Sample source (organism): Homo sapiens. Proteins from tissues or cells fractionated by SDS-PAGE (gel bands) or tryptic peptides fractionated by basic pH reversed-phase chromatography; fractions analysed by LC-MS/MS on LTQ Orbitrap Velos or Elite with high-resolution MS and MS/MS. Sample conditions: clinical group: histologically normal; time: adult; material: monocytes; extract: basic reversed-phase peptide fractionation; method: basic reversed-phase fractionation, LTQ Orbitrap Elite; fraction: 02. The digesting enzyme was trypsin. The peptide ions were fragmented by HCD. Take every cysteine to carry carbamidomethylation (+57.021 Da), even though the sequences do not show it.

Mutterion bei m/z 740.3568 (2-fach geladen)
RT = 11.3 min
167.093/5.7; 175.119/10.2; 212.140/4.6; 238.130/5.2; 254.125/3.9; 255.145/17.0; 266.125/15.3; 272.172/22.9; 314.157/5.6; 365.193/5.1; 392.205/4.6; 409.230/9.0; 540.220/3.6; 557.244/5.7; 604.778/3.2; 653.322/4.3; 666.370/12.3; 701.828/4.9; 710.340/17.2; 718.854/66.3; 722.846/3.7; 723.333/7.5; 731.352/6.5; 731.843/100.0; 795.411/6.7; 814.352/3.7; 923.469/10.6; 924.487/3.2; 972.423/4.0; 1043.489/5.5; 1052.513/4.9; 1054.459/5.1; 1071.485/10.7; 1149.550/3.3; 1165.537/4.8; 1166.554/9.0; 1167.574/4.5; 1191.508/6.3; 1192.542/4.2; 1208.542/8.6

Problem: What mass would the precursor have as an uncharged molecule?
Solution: (m/z − 1.00728) × 2 = 1478.699 Da.

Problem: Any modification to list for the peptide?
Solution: Yes, it carries carbamylation on the N-terminus.

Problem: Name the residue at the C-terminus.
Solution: Arginine, written R.

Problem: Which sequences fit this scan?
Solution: [+43.0058]-NRNEQESAVHPR
Reliability: 99%
Next best: none

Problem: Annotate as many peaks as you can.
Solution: p-NH3^2 (731.843) | y2 (272.172) | y2-NH3 (255.145) | y6 (666.370) | b9 (1071.485) | y8 (923.469) | y1 (175.119) | y10 (1166.554) | y3 (409.230) | b10 (1208.542) | y7 (795.411) | p-H2O^2 (731.352) | b10-NH3 (1191.508) | b4 (557.244) | b2 (314.157) | a9 (1043.489) | b9-NH3 (1054.459) | y9 (1052.513) | y3-NH3 (392.205) | y11-NH3^2 (653.322) | b6 (814.352) | b4-NH3 (540.220) | b10^2 (604.778)